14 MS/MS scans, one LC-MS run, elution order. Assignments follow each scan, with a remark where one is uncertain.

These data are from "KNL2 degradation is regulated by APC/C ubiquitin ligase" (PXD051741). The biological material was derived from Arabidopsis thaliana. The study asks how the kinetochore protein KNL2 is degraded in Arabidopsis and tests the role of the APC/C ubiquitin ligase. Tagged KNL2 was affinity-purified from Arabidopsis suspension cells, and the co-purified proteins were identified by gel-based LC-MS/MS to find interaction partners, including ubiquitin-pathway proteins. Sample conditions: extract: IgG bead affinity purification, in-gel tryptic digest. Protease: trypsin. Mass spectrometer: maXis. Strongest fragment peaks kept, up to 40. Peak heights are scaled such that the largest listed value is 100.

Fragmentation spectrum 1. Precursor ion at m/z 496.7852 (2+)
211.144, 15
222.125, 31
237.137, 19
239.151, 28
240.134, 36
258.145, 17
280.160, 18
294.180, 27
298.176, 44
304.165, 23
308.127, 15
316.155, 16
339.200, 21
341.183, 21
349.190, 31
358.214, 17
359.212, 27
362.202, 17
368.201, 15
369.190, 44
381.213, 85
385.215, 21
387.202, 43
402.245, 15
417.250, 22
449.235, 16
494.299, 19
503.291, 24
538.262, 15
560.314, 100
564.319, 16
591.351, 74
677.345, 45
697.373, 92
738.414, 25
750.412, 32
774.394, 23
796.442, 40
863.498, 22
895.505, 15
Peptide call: PVVHGTGGLR - 0.99
Modified residues: none; Elemental formula: C43H73N15O12; Monoisotopic mass: 991.5563 Da
Fragment matches: y4 (402.245), y5 (503.291), y6 (560.314), y7 (697.373), y7++ (349.190), y8 (796.442), y9 (895.505), y4-NH3 (385.215)

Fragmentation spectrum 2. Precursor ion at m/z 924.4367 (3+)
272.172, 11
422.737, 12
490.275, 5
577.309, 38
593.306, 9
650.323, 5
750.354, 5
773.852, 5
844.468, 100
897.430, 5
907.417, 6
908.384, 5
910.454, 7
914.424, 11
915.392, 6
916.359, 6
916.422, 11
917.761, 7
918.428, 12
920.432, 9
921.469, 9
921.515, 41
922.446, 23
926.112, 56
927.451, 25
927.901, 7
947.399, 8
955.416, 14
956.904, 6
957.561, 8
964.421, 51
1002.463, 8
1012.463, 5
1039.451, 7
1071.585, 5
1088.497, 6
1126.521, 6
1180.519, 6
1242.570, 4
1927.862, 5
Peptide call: HAPSSISSTGSNSSN(+0.98)GNNNLPAVSFAPR - 0.60 / HAPSSISSTGSNSSNGNN(+0.98)NLPAVSFAPR - 0.15 / HAPSSISSTGSNSSNGN(+0.98)NNLPAVSFAPR - 0.10 / none of these - 0.15
Too few site-determining ions to place the modification firmly.
Fragment matches for the first candidate: y2 (272.172), y4 (490.275), y5 (577.309), y8 (844.468), y8++ (422.737), y9 (957.561), y10 (1071.585), b6 (593.306), b11 (1012.463), b12 (1126.521), b20 (1927.862), b20++ (964.421), b10-H2O (907.417), b20-H2O++ (955.416), b22-H2O++ (1039.451), prec-H2O+++ (918.428)

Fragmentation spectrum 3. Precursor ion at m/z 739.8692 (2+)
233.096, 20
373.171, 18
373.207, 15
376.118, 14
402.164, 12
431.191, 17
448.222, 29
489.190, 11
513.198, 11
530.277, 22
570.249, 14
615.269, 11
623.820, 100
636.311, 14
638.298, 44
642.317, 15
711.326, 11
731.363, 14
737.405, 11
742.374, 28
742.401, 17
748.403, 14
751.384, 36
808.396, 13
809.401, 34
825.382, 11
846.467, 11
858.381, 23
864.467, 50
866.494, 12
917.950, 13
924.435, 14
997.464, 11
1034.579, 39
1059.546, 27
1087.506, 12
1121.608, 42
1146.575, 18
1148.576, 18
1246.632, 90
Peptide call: NN(+0.98)QSGILISDSTTK - 0.70 / N(+0.98)NQSGILISDSTTK - 0.15 / NNQ(+0.98)SGILISDSTTK - 0.05
Too few site-determining ions to place the modification firmly.
Fragment matches for the first candidate: y6 (638.298), y7 (751.384), y8 (864.467), y10 (1034.579), y11 (1121.608), b6 (615.269), y8-H2O (846.467), b7-NH3 (711.326), prec-NH3++ (731.363)

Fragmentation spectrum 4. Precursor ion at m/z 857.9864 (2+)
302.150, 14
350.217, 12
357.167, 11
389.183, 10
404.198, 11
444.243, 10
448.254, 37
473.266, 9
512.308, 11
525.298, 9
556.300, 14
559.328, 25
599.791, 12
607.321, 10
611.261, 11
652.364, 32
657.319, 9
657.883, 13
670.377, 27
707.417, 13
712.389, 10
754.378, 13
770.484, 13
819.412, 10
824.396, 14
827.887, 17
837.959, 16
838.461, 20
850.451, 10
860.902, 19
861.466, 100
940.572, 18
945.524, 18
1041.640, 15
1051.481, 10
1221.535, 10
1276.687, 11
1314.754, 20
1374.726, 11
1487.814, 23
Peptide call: GMIVWSTGIGTRPVIK - 0.80 / none of these - 0.20
Fragment matches: y7 (770.484), y10 (1041.640), y12 (1314.754), y12++ (657.883), y13++ (707.417), b3 (302.150)

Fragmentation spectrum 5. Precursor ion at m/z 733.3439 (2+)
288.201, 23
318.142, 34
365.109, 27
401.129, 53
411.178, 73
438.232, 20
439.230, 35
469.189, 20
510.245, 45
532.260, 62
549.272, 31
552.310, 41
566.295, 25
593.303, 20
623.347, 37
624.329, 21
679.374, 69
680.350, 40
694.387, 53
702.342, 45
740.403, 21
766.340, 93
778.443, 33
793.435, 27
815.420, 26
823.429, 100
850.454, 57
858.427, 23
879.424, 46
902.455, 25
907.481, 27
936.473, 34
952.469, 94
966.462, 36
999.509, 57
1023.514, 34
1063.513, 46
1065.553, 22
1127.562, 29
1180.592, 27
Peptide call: (+42.01)-ENDLEEAALYTR - 0.90
Modified residues: acetylation on the N-terminus; Elemental formula: C62H96N16O25; Monoisotopic mass: 1464.6733 Da
Fragment matches: y3 (439.230), y4 (552.310), y5 (623.347), y6 (694.387), y7 (823.429), y8 (952.469), y9 (1065.553), y10 (1180.592), b3 (401.129)

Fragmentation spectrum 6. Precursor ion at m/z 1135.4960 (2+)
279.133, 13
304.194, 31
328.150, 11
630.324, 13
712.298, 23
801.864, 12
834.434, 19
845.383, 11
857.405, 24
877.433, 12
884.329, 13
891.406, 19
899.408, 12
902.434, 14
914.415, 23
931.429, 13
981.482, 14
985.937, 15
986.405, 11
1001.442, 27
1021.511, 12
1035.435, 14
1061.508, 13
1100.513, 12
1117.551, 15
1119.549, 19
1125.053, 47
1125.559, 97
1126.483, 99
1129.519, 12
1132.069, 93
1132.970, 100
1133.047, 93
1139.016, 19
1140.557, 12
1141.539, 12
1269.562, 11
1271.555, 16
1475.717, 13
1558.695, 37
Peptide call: VTVNC(+47.98)FGGSQEVSFYHEYR - 0.35 / none of these - 0.65
Fragment matches: y6 (914.415), y7 (1001.442), y8 (1100.513), y13 (1558.695), y17++ (1035.435), b6 (712.298), b12 (1269.562), prec-H2O++ (1126.483)

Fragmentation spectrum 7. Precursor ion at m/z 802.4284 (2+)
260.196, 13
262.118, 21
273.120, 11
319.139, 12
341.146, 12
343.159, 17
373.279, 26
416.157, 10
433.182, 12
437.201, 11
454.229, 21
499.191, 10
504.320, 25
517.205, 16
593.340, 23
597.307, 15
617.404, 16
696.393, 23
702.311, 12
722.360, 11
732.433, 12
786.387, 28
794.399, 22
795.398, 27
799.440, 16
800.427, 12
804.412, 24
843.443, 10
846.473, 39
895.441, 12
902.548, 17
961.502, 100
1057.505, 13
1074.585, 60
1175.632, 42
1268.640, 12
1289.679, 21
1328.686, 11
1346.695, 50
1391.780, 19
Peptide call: LTHQLPLVSAYSQF - 0.60 / none of these - 0.40
Fragment matches: y6 (702.311), b5 (593.340), b8 (902.548)

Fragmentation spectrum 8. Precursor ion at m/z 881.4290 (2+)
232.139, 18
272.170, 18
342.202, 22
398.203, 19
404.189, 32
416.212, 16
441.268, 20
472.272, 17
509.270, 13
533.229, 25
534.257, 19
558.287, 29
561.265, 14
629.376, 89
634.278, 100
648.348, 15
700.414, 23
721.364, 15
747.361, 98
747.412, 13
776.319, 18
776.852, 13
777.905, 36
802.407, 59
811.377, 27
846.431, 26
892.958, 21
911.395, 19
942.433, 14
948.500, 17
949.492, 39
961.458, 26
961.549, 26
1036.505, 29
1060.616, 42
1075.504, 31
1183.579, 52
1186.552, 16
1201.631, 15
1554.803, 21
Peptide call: SGVATYFSFPFPENAK - 0.90
Modified residues: none; Elemental formula: C84H116N18O24; Monoisotopic mass: 1760.8410 Da
Fragment matches: y5 (558.287), y7 (802.407), y9 (1036.505), y10 (1183.579), b5 (416.212), b5-H2O (398.203), b6-H2O (561.265), b9-H2O (942.433), b11-H2O (1186.552)

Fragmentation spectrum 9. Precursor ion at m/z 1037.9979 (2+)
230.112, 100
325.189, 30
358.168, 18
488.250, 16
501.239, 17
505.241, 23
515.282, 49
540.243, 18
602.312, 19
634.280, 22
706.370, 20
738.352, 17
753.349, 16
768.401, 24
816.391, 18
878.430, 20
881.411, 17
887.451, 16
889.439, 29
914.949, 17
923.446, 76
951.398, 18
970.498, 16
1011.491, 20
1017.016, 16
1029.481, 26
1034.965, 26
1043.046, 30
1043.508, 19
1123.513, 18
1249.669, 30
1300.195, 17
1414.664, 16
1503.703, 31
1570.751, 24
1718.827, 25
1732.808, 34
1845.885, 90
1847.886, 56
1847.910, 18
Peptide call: GVSVPALDKDC(+57.02)LWEFQPN - 0.85 / none of these - 0.15
Modified residues: carbamidomethylation on C11; Elemental formula: C93H139N23O29S; Monoisotopic mass: 2073.9830 Da
Fragment matches: y2 (230.112), y3 (358.168), y4 (505.241), y5 (634.280), y14 (1732.808), b14 (1570.751), b16 (1845.885), b16++ (923.446), b4-H2O (325.189), prec-NH3++ (1029.481)

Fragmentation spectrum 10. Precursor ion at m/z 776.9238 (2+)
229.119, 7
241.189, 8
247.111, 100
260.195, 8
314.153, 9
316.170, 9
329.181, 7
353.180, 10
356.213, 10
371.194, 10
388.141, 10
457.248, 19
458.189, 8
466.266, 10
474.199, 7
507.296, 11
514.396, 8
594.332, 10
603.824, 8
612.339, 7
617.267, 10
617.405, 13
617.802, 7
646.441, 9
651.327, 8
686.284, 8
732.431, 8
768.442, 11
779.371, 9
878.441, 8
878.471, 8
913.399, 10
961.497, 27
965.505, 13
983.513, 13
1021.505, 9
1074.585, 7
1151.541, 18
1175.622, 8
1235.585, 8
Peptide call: EQLLQGVQSLPIPM - 0.90
Modified residues: none; Elemental formula: C69H117N17O21S; Monoisotopic mass: 1551.8331 Da
Fragment matches: y2 (247.111), y4 (457.248), b3 (371.194), b5 (612.339), b9 (983.513), b3-H2O (353.180), b4-H2O (466.266), b5-H2O (594.332), b8-H2O (878.471), b9-H2O (965.505), b11-H2O (1175.622), internal-QSL (329.181)

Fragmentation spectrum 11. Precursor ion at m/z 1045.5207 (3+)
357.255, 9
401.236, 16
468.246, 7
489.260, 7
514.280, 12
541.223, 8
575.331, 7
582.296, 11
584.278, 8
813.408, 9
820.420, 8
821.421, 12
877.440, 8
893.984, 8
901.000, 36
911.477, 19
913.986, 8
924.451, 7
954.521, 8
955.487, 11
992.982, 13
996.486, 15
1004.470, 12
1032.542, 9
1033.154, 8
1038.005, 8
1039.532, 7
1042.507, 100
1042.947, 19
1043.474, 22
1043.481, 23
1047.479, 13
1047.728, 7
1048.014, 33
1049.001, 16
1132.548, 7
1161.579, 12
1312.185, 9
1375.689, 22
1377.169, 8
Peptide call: N(+0.98)GVLGTGNVSDC(+57.02)YVPTLVFWPNELKPEK - 0.55 / none of these - 0.45
Fragment matches: y8 (954.521), y19++ (1161.579), y24++ (1375.689), b9 (813.408), b7-H2O (582.296), prec-H2O+++ (1039.532)

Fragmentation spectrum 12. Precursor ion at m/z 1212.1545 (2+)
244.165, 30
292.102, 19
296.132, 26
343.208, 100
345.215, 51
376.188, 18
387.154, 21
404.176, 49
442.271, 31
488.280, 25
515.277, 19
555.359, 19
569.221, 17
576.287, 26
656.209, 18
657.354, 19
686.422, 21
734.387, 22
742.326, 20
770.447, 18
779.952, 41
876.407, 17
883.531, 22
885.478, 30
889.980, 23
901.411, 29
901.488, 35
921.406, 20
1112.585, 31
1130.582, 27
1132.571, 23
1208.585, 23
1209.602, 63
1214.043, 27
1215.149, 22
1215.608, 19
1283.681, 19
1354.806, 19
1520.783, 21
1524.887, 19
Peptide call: SSQALNNWGLVLQELSQIVPAR - 0.80 / none of these - 0.20
Fragment matches: y3 (343.208), y4 (442.271), y5 (555.359), y7 (770.447), y8 (883.531), b8 (901.411)

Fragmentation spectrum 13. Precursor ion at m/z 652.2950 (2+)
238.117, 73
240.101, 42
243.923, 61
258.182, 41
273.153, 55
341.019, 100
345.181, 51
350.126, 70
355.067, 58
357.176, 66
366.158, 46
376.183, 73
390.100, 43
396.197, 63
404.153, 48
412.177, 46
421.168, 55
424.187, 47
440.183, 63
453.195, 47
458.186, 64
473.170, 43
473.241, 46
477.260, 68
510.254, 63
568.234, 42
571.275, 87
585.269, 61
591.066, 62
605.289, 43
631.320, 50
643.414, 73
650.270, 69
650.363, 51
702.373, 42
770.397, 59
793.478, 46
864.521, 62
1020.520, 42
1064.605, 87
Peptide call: SDPSAIFDFSAF - 0.60 / none of these - 0.40
Fragment matches: b5 (458.186), b6 (571.275), y5-H2O (568.234), b5-H2O (440.183)

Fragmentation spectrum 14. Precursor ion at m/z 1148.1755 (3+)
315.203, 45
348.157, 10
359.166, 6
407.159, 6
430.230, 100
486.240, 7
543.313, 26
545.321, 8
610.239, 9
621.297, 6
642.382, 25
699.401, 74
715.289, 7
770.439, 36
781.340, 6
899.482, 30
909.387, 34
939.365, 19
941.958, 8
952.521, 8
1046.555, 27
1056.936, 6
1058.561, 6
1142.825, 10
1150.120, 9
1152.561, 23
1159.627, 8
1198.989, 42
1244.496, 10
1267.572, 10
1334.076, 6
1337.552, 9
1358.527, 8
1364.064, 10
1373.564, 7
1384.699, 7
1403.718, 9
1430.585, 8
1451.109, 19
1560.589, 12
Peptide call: IMFSDWEN(+0.98)GYNAMTDTYENLFEAGVIDPAK - 0.80 / none of these - 0.20
Fragment matches: y3 (315.203), y4 (430.230), y5 (543.313), y6 (642.382), y7 (699.401), y8 (770.439), y9 (899.482), y10 (1046.555), y11 (1159.627), y17++ (941.958), y23++ (1267.572), b7 (909.387), b10 (1244.496), b11 (1358.527), b13 (1560.589), y13-H2O (1384.699), internal-FEA (348.157), internal-YEN (407.159)